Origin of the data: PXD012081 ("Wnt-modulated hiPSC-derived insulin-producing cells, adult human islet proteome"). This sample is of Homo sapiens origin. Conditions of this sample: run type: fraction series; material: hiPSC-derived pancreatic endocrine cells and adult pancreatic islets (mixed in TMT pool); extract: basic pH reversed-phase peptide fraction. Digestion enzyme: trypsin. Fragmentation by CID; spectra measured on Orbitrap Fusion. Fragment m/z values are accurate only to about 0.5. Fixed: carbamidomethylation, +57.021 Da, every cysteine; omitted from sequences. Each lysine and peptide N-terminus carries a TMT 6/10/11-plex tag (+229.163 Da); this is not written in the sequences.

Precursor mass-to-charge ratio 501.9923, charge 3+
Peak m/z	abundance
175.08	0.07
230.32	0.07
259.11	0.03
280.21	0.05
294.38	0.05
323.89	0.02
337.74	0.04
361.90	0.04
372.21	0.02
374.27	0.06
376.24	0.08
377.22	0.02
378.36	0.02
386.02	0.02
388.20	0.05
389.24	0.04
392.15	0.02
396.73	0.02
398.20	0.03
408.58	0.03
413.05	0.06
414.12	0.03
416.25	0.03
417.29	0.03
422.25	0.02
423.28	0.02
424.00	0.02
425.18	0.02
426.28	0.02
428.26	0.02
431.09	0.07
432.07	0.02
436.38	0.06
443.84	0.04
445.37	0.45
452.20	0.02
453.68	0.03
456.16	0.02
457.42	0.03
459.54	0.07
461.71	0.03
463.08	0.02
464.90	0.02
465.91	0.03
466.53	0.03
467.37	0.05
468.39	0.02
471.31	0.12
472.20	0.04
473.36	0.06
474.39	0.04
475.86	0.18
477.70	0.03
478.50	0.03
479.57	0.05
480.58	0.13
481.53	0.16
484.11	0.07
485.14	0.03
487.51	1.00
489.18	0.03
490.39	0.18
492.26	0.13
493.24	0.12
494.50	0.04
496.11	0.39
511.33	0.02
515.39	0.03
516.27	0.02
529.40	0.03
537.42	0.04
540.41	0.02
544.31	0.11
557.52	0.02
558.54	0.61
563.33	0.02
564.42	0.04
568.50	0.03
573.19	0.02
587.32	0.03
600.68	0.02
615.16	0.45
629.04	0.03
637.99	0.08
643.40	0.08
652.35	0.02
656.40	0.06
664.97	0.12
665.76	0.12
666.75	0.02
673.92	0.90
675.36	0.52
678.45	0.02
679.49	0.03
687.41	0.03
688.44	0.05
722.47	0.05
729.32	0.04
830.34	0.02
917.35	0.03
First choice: KSTNLLLTR [confident]
Formula: C61[13C]8H124N16[15N]2O18
Calculated monoisotopic mass: 1502.9550 Da
Error: +0.0 ppm
Bond coverage: 4 of 8
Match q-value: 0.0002
Precursor neutral mass: 1502.955 Da
Labelled peaks: 558.54 -> b6^2+ | 445.37 -> b4^2+ | 615.16 -> b7^2+ | 496.11 -> precursor-H2O^3+ | 175.08 -> y1